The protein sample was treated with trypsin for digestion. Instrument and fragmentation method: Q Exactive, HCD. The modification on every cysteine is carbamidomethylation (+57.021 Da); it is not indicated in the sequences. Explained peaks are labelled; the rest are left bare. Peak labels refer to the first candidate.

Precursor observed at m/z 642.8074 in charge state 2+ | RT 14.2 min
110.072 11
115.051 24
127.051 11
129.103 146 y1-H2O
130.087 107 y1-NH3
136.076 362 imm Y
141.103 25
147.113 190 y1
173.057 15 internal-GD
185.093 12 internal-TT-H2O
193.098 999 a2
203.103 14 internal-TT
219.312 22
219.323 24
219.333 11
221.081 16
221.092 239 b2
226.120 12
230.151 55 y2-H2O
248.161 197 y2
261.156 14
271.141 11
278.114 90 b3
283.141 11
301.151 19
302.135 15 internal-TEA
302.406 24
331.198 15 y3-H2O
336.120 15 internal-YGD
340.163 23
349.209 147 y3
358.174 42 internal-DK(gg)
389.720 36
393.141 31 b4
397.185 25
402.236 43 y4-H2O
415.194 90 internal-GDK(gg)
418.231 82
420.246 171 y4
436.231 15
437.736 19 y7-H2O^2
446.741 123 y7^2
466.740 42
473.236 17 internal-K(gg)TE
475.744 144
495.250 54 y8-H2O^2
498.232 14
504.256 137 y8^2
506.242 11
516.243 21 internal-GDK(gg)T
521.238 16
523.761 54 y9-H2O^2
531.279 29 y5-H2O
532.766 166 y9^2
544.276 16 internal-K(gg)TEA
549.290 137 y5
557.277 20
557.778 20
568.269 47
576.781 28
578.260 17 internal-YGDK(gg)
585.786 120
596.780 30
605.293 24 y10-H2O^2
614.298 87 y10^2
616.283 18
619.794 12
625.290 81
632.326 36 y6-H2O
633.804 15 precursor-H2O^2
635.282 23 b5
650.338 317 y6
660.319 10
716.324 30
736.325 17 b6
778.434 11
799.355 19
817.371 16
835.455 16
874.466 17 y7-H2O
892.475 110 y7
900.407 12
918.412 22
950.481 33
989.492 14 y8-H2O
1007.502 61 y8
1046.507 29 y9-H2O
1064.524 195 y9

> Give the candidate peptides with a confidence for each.
- GYGDK(gg)TEATTK - 0.99